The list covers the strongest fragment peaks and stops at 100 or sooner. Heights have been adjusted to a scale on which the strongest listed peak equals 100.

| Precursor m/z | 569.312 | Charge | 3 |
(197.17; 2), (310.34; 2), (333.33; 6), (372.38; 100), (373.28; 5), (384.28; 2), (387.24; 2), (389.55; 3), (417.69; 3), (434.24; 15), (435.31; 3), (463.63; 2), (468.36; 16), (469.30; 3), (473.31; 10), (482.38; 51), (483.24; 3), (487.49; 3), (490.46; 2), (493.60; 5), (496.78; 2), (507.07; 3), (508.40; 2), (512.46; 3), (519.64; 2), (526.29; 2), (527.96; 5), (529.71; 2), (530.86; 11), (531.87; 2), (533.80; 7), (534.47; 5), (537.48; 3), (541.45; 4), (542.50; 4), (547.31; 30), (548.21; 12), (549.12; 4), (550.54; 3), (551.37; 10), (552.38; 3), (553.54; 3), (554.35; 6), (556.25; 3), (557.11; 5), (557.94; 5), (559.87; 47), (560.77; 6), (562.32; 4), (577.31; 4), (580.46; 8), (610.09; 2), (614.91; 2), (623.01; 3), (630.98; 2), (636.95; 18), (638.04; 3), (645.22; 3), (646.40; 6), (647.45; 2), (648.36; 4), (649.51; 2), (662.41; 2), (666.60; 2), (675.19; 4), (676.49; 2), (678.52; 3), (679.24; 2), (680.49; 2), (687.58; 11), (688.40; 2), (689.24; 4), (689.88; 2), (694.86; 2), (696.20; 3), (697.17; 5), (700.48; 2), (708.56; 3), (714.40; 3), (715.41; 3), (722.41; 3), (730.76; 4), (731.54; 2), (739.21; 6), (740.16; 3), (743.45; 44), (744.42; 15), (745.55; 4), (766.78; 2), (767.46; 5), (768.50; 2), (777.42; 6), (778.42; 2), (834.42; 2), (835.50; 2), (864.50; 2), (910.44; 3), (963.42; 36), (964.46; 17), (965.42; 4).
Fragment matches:
y4: 434.24
y5 +I: 547.31
y6 +V: 646.40
y7 +P: 743.45
y7^2: 372.38
b6: 577.31
b7 +A: 648.36
b8 +E: 777.42
b9 +G: 834.42
b10 +E: 963.42
b10^2: 482.38
b11^2 +P: 530.86
b13^2 +VI: 636.95
b14^2 +T: 687.58
b10-H2O^2: 473.31
y4 isotope: 435.31
y5 isotope: 548.21
y6 isotope: 647.45
y7 isotope: 744.42
b8 isotope: 778.42
b10 isotope: 964.46
Possible identities:
1. VGHIGIAEGEPVITSAR (prob. 0.99)
Molecular formula: C74H124N22O24; Calculated monoisotopic mass: 1704.9159 Da; Bonds covered: 9 of 16; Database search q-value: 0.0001; Order not fixed by the main ion series: V1-I6, S15-R17

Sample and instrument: The material is from Magallana gigas. Recorded for this sample: material: gill mitochondria; extract: phosphoprotein-enriched mitochondrial proteins. The protease here was trypsin. Fragmentation technique: CID. Low-resolution MS/MS; allow 0.5 m/z on fragment masses.